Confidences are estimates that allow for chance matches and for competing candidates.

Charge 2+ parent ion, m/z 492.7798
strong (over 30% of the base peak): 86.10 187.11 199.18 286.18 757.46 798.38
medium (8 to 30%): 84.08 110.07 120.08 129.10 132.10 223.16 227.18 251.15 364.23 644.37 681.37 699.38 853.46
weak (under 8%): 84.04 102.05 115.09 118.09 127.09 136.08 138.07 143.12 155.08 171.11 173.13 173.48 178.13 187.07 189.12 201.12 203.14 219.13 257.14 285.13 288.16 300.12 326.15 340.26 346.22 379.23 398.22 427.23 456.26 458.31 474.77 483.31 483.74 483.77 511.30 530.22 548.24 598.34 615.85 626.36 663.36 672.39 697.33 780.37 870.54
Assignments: 132.10 y1, 189.12 y2, 286.18 y3, 227.18 b2, 364.23 b3, 511.30 b4, 598.34 b5, 699.38 b6, 853.46 b8, 427.23 b8++, 171.11 y2-H2O, 346.22 b3-H2O, 681.37 b6-H2O, 199.18 a2, 483.31 a4, 483.77 precursor-H2O++, 127.09 PG-CO internal, 155.08 PG internal, 223.16 LH-CO internal, 251.15 LH internal, 257.14 HF-CO internal, 285.13 HF internal, 398.22 LHF internal, 86.10 immonium L/I, 110.07 immonium H, 120.08 immonium F
Best candidate: LLHFSTPGL
Match probability: 0.99
Modifications: none | Elemental formula: C47H73N11O12 | Monoisotopic mass: 983.5440 Da | Precursor mass error: +1.0 ppm | Explained intensity: 55% | Bond coverage: 7 of 8 | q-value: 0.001 | Taxon: Homo sapiens
Looks chimeric with: LLLGERVAL, 2+, precursor 492.32. Ions: 203.14 y2, 340.26 b3, 458.31 y4, 644.37 y6, 757.46 y7, 870.54 y8

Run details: The sample was sourced from Homo sapiens. The sample: run type: fraction series; strain: SK-N-MC expressing HLA-A*02:01; material: cells; health: Ewing sarcoma; treatment: interferon gamma; dose: 100 IU/mL; time: 24 h; extract: HLA class I peptides (bb7.2 immunoprecipitation); fraction: 6. Data were acquired on peptides that had not been treated with a protease. These are HCD spectra acquired on Orbitrap Fusion.